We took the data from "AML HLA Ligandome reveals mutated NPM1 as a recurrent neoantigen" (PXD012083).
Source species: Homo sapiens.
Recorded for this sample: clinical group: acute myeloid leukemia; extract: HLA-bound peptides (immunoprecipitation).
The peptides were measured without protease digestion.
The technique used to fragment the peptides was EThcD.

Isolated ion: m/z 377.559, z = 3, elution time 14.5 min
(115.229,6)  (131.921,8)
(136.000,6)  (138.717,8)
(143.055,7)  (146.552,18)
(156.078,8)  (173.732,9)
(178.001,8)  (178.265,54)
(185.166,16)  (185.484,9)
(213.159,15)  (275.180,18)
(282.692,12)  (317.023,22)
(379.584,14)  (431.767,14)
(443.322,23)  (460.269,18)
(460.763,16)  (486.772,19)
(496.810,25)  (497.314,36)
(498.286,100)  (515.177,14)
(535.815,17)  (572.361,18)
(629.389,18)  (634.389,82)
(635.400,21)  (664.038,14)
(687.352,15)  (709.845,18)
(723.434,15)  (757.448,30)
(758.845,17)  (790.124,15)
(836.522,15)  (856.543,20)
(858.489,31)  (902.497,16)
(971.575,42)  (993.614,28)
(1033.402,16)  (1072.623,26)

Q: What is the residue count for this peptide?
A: Length: 9 residues.

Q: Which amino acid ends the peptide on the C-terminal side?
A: That is histidine (H).

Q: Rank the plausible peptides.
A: VLMHKPLRH
Match confidence: 98%

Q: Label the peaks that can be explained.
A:
156.078: y1
185.166: a2
213.159: b2
496.810: c8^2
498.286: c4
634.389: z5
635.400: z5+H
723.434: c6
836.522: c7
902.497: z7